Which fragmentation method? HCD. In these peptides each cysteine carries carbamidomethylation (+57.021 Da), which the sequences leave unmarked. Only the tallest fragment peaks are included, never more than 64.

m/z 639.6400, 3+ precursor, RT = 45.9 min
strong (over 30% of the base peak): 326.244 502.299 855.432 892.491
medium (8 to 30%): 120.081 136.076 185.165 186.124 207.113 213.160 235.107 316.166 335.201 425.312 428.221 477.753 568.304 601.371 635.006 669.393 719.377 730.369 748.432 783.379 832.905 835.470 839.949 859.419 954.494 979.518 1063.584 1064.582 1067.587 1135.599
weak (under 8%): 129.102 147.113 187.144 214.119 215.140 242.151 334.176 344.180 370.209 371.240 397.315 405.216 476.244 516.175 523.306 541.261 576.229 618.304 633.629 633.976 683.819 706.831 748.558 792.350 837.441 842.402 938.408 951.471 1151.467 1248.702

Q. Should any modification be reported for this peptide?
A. Yes. Reportable: oxidation on M7.

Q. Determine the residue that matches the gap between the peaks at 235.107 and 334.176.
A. The two peaks differ by 99.069; this matches valine (V), residue mass 99.068.

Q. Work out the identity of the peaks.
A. y1 +K (147.113) | y5 (502.299) | y6 +V (601.371) | y7 +F (748.432) | y8 +S (835.470) | y9 +G (892.491) | y10 +S (979.518) | b2 +FS (235.107) | b3 +V (334.176) | b4 +A (405.216) | b8 (938.408) | y1-H2O (129.102) | y13-NH3^2 (683.819) | y15-H2O^2 (783.379) | y16-H2O^2 (832.905) | b3-H2O (316.166) | b11-H2O (1151.467) | a2 (207.113) | prec-H2O^3 (633.629) | prec-NH3^3 (633.976) | imm(F) (120.081)

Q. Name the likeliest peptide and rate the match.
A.
#1 FSVAEEM(+15.99)QSGSFVGNLAK - 99%

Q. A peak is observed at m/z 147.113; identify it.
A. The annotation at m/z 147.113 is y1, which stands for the last residue (K), charge 1+.